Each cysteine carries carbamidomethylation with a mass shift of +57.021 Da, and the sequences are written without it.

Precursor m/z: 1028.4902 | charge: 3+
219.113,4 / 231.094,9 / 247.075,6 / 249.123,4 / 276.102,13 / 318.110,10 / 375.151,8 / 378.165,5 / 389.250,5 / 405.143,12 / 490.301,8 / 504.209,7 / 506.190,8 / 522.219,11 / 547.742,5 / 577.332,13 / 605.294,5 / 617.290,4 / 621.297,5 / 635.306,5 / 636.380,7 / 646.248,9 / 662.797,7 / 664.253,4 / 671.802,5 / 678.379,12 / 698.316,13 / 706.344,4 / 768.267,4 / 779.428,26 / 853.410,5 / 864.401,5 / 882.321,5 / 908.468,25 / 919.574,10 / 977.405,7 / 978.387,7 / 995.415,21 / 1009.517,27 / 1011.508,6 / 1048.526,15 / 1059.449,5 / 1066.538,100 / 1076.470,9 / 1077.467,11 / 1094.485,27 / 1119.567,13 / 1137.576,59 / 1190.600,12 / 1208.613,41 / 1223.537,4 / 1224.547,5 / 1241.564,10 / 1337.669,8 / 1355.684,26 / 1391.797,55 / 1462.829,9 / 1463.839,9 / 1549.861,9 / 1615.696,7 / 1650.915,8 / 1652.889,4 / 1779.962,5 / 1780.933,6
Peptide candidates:
- TEFTCENLVFTASDLFAAGTETTSTTLR (99%)
Matched intensity: 66%
Bonds covered: 18 of 27
Measured neutral mass: 3082.449 Da
Stretches of unproven order: T1-E2, T4-N7, T11-D14, T26-R28
Peak labels:
219.113 internal FA
231.094 b2
249.123 internal FT
375.151 internal TASD
378.165 b3
389.250 y3
490.301 y4
577.332 y5
678.379 y6
779.428 y7
882.321 b7
908.468 y8
977.405 b8-H2O
978.387 b8-NH3
995.415 b8
1009.517 y9
1048.526 y10-H2O
1066.538 y10
1076.470 b9-H2O
1077.467 b9-NH3
1094.485 b9
1119.567 y11-H2O
1137.576 y11
1190.600 y12-H2O
1208.613 y12
1223.537 b10-H2O
1224.547 b10-H2O M+1
1241.564 b10
1337.669 y13-H2O
1355.684 y13
1615.696 b14

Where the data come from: In terms of species, the sample is from Mus musculus. Conditions of this sample: strain: C57BL/6; material: jejunum enterocytes. Digestion enzyme: trypsin. Fragmented by HCD.